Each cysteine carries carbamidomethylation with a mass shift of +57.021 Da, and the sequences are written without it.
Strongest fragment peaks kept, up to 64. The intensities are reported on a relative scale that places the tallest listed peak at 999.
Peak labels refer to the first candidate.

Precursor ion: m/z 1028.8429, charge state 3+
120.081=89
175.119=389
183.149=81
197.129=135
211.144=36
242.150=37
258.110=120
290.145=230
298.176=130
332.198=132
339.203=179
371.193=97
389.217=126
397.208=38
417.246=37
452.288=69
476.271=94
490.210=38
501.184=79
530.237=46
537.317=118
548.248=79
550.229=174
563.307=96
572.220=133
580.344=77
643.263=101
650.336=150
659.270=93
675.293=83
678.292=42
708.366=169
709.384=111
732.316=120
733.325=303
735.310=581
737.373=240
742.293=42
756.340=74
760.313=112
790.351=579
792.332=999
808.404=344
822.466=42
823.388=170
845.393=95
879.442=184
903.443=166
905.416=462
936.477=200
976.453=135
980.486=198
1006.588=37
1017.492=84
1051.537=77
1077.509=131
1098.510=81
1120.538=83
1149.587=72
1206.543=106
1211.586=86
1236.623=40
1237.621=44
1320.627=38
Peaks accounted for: {"792.332": "y7", "735.310": "y6", "905.416": "y8", "175.119": "y1", "290.145": "y2", "339.203": "internal-PIQ", "976.453": "y9", "1077.509": "y10", "389.217": "y3", "732.316": "a6", "760.313": "b6", "709.384": "internal-PIQLQE", "1206.543": "y11", "371.193": "internal-LQE", "659.270": "b5", "1211.586": "b10", "1098.510": "b9", "580.344": "internal-PIQLQ", "452.288": "internal-PIQL", "678.292": "y5", "242.150": "internal-ALG"}
Proposed peptides:
  EEREDTPIQLQELLALETALGGQ(+0.98)CVDR, probability 99%
Modifications: deamidation on Q23
Formula: C129H214N36O49S
Mass error: -0.4 ppm
Protein match: Telethonin (TCAP, O15273)
Residues: 104-130
Taxon: Homo sapiens
Residues the ladder does not order: E1-D5, P7-Q9, Q11-L16, Q23-C24

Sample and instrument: Sample organism: Homo sapiens. Proteins were proteolysed with trypsin. Spectra were acquired by HCD fragmentation.